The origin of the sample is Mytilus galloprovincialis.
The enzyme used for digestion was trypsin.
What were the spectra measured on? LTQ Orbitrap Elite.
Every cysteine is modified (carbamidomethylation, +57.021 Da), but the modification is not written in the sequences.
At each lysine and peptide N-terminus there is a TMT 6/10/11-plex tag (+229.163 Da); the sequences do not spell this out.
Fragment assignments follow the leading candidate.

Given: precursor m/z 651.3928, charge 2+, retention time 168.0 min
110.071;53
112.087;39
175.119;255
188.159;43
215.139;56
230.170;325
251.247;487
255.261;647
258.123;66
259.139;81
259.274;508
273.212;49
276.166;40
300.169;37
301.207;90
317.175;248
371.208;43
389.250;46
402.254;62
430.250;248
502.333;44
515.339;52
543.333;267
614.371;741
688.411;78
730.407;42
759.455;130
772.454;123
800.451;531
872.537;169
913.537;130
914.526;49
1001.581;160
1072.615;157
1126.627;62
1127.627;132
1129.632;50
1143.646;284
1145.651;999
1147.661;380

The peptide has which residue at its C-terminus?
Arginine (R)

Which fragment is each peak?
112.087 R-NH3 immonium
175.119 y1
230.170 intact tag
259.139 y2-NH3
273.212 a1
276.166 y2
301.207 b1
371.208 internal IAW
389.250 y3
402.254 a2
430.250 b2
502.333 y4
515.339 a3
543.333 b3
614.371 b4
688.411 y5
759.455 y6
772.454 a5
800.451 b5
872.537 y7
913.537 b6
1001.581 y8

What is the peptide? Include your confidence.
AEIAWILTR
Probability: 99%
Not ruled out: none

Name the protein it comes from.
Apolipoprotein D (MGAL_10B054425, A0A8B6EI55), residues 143 to 151; it is shared, with other genes numbering 1.

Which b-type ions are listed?
b1, b2, b3, b4, b5 and b6.

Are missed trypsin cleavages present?
None.